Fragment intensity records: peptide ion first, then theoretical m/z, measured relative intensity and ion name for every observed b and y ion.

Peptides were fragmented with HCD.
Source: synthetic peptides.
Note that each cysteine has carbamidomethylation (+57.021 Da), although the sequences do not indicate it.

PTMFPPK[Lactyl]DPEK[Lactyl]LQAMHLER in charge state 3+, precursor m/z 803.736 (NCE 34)
175.119 -- 98 <y1>
199.108 -- 39 <b2>
330.148 -- 23 <b3>
477.217 -- 18 <b4>
554.305 -- 12 <y4>
599.324 -- 10 <y9++>
685.345 -- 13 <y5>
756.382 -- 15 <y6>
884.441 -- 36 <y7>
918.470 -- 38 <y14++>
966.996 -- 100 <y15++>
997.525 -- 20 <y8>
1423.736 -- 59 <y11>
1538.763 -- 15 <y12>

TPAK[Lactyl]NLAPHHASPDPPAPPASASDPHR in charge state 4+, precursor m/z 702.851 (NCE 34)
175.119 -- 36 <y1>
199.108 -- 8 <b2>
409.231 -- 100 <y3>
469.228 -- 28 <y9++>
503.920 -- 18 <b14+++>
517.754 -- 95 <y10++>
592.301 -- 10 <b17+++>
611.290 -- 13 <y5>
649.336 -- 16 <b12++>
650.326 -- 9 <y13++>
682.327 -- 14 <y6>
755.376 -- 58 <b14++>
756.365 -- 44 <y15++>
769.359 -- 22 <y7>
803.902 -- 28 <b15++>
840.396 -- 22 <y8>
887.947 -- 58 <b17++>
937.449 -- 68 <y9>
1034.501 -- 30 <y10>
1210.633 -- 9 <b11>
1297.665 -- 8 <b12>
1509.745 -- 25 <b14>
1511.724 -- 11 <y15>

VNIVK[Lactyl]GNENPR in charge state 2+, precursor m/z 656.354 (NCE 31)
175.119 -- 41 <y1>
214.119 -- 100 <b2>
272.172 -- 17 <y2>
327.203 -- 42 <b3>
386.215 -- 4 <y3>
399.229 -- 1 <b7++>
426.271 -- 9 <b4>
443.723 -- 3 <y7++>
463.751 -- 4 <b8++>
493.257 -- 10 <y8++>
515.257 -- 2 <y4>
549.799 -- 3 <y9++>
569.299 -- 1 <b10++>
629.300 -- 12 <y5>
683.409 -- 1 <b6>
686.322 -- 100 <y6>
886.438 -- 74 <y7>
985.506 -- 37 <y8>
1098.590 -- 37 <y9>
1212.633 -- 1 <y10>

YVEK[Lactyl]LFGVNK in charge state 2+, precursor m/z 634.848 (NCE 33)
147.113 -- 29 <y1>
261.156 -- 81 <y2>
263.139 -- 60 <b2>
360.224 -- 10 <y3>
417.246 -- 71 <y4>
564.314 -- 90 <y5>
677.398 -- 67 <y6>
877.514 -- 41 <y7>
1006.557 -- 100 <y8>
1105.625 -- 16 <y9>

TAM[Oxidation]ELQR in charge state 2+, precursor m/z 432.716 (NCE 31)
173.092 -- 61 <b2>
175.119 -- 48 <y1>
303.178 -- 26 <y2>
320.127 -- 18 <b3>
346.673 -- 32 <y5++>
382.192 -- 15 <y6++>
416.262 -- 37 <y3>
449.170 -- 2 <b4>
545.304 -- 71 <y4>
562.254 -- 1 <b5>
692.340 -- 100 <y5>
763.377 -- 16 <y6>

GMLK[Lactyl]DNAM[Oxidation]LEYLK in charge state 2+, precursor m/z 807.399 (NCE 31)
147.113 -- 100 <y1>
189.069 -- 54 <b2>
260.197 -- 16 <y2>
302.153 -- 67 <b3>
423.260 -- 92 <y3>
502.269 -- 25 <b4>
531.752 -- 3 <b9++>
552.303 -- 31 <y4>
665.387 -- 20 <y5>
713.368 -- 4 <y11++>
734.347 -- 2 <b12++>
778.889 -- 4 <y12++>
812.422 -- 13 <y6>
883.459 -- 17 <y7>
949.412 -- 4 <b8>
997.502 -- 26 <y8>
1112.529 -- 32 <y9>
1312.645 -- 11 <y10>

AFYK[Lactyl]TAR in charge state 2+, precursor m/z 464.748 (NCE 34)
175.119 -- 36 <y1>
219.113 -- 12 <b2>
246.156 -- 8 <y2>
347.204 -- 29 <y3>
355.695 -- 10 <y5++>
382.176 -- 2 <b3>
547.320 -- 54 <y4>
710.383 -- 100 <y5>
857.452 -- 9 <y6>

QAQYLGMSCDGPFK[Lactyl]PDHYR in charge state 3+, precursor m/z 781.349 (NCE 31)
175.119 -- 100 <y1>
200.103 -- 28 <b2>
295.638 -- 3 <y4++>
328.162 -- 27 <b3>
338.182 -- 81 <y2>
344.164 -- 17 <y5++>
444.222 -- 20 <y6++>
475.241 -- 27 <y3>
491.225 -- 5 <b4>
517.756 -- 1 <y7++>
590.268 -- 7 <y4>
594.793 -- 15 <y9++>
604.309 -- 40 <b5>
687.321 -- 97 <y5>
792.371 -- 1 <b7>
876.890 -- 1 <b15++>
879.403 -- 1 <b8>
887.437 -- 18 <y6>
1034.505 -- 3 <y7>
1071.972 -- 1 <y17++>
1188.580 -- 12 <y9>
1303.607 -- 10 <y10>

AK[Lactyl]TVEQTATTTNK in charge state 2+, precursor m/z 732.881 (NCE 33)
147.113 -- 7 <y1>
261.156 -- 12 <y2>
272.160 -- 78 <b2>
362.203 -- 15 <y3>
373.208 -- 44 <b3>
463.251 -- 23 <y4>
472.277 -- 2 <b4>
564.299 -- 27 <y5>
601.319 -- 2 <b5>
635.336 -- 23 <y6>
736.384 -- 33 <y7>
830.425 -- 1 <b7>
864.442 -- 26 <y8>
993.485 -- 60 <y9>
1002.510 -- 2 <b9>
1092.553 -- 44 <y10>
1193.601 -- 100 <y11>
1204.606 -- 2 <b11>

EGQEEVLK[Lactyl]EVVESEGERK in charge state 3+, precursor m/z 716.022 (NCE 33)
147.113 -- 83 <y1>
187.071 -- 11 <b2>
303.214 -- 13 <y2>
315.130 -- 100 <b3>
467.235 -- 10 <y8++>
489.278 -- 58 <y4>
493.245 -- 7 <b8++>
516.770 -- 9 <y9++>
581.291 -- 16 <y10++>
618.321 -- 17 <y5>
681.349 -- 50 <y11++>
705.353 -- 48 <y6>
737.891 -- 59 <y12++>
787.425 -- 33 <y13++>
834.395 -- 49 <y7>
933.464 -- 81 <y8>
1032.532 -- 61 <y9>
1161.575 -- 59 <y10>
1361.691 -- 18 <y11>
1474.775 -- 11 <y12>

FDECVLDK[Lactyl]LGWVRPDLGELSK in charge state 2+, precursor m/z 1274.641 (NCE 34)
147.113 -- 45 <y1>
234.145 -- 36 <y2>
263.103 -- 42 <b2>
347.229 -- 37 <y3>
392.145 -- 47 <b3>
646.377 -- 47 <y6>
1299.706 -- 55 <y11>
1356.727 -- 100 <y12>
1898.038 -- 44 <y16>